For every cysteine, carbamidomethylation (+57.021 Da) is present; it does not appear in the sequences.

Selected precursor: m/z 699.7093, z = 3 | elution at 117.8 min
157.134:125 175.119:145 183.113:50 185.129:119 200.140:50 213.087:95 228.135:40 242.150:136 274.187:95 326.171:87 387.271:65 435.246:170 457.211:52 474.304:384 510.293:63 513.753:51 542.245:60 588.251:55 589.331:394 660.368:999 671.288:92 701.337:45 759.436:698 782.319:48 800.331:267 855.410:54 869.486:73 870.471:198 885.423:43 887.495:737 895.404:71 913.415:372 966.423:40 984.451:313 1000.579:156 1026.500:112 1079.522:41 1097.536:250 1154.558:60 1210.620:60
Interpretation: IAPDLSEEELIQVADSLVR
ID confidence: 0.99
Alternatives: none
Mods: none; Molecular formula: C91H153N23O33; Monoisotopic mass: 2096.1001 Da; Precursor error: +2.8 ppm; Cleavages seen: 13 of 18; Taxon: Escherichia coli; Order taken from the database: I1-A2, P3-L5, S6-E8
Fragment ions: a2 at 157.134 | y1 at 175.119 | b2 at 185.129 | internal QV-28 at 200.140 | internal PD at 213.087 | internal QV at 228.135 | internal IQ at 242.150 | y2 at 274.187 | internal PDL at 326.171 | y3 at 387.271 | y8-18^2+ at 435.246 | y4 at 474.304 | b5 at 510.293 | internal PDLSE at 542.245 | y5 at 589.331 | y6 at 660.368 | internal PDLSEE at 671.288 | y7 at 759.436 | b8 at 855.410 | y8-18 at 869.486 | y8-17 at 870.471 | y8 at 887.495 | b9 at 984.451 | y9 at 1000.579 | b10-18 at 1079.522 | b10 at 1097.536 | b11 at 1210.620

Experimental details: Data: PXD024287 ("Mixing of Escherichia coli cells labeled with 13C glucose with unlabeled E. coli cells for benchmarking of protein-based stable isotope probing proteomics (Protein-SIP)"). Source species: Escherichia coli. The sample: strain: K-12; material: cell pellet; medium: M9 minimal medium with glucose. Digestion of the proteins employed trypsin. For these measurements the instrument was Q Exactive Plus and fragmentation was done by HCD.